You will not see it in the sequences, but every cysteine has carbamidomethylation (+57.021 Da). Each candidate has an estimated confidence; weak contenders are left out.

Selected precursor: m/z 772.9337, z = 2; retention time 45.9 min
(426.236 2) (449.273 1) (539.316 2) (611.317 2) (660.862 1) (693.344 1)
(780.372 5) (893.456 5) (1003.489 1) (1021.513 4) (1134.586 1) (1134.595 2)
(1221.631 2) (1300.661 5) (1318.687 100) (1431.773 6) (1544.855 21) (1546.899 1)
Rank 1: ILPSLLGYAEINNK
Chance of being right: 90%
Not ruled out: none
Mods: none; Calculated mass: 1543.8610 Da; Error: -5.3 ppm
Assigned peaks:
y11++: 611.32
y9-H2O: 1003.49
y9: 1021.51
y10: 1134.60
y11: 1221.63
y12-H2O: 1300.66
y12: 1318.69
y13: 1431.77
parent: 1544.86

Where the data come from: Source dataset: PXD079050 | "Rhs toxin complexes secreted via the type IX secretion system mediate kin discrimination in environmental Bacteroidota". Source organism: Chryseobacterium nematophagum. Conditions of this sample: material: culture supernatant (secreted proteins); genotype: wild type; time: overnight culture; extract: TCA precipitation. Peptides were generated by digestion with trypsin. These spectra were measured on timsTOF HT.